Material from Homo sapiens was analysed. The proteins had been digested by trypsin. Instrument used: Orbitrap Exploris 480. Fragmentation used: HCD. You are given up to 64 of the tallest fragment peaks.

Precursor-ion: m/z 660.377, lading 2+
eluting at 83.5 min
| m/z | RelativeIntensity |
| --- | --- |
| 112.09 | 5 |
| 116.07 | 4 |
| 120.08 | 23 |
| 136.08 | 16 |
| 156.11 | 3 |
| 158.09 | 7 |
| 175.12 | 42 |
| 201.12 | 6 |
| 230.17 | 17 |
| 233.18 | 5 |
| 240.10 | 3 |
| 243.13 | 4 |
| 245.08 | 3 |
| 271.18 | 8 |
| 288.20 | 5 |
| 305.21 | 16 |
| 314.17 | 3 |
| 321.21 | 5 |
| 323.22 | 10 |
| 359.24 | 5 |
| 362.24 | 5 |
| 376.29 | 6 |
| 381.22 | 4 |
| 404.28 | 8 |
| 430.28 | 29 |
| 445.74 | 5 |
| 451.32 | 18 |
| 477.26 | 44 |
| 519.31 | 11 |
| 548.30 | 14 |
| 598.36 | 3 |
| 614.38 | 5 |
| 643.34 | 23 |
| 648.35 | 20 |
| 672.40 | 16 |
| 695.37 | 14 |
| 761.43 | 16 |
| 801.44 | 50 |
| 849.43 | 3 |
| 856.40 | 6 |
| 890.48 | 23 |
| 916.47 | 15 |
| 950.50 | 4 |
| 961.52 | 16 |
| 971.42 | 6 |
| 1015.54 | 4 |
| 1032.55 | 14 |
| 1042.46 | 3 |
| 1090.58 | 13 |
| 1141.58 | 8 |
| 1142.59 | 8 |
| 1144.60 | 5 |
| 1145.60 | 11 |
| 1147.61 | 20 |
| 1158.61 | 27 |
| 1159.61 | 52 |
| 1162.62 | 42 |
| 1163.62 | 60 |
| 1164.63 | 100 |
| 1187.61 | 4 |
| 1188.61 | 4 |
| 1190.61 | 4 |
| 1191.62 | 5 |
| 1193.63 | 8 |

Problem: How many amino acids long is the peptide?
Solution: 9 amino acid residues.

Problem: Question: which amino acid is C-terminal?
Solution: Arginine, i.e. R.

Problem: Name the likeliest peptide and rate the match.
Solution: (tmtpro)-VDELEAALR
Reliability: 99%
Other possibilities: nothing close

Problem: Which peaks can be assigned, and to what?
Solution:
175.12: y1
288.20: y2
359.24: y3
430.28: y4
672.40: y6
801.44: y7
916.47: y8
404.28: b1
519.31: b2
648.35: b3
761.43: b4
890.48: b5
961.52: b6
1032.55: b7
158.09: y1-NH3
271.18: y2-NH3
376.29: a1
314.17: int LEA
112.09: immonium R-NH3
305.21: tag ion

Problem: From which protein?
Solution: Keratin, type II cytoskeletal 78 (KRT78, Q8N1N4), residues 375 to 383.

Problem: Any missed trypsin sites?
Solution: None present.

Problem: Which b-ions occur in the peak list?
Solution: b1, b2, b3, b4, b5, b6 and b7.

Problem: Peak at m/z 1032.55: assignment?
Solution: The signal at m/z 1032.55 is annotated b7: the first 7 residues (VDELEAA), charge 1+.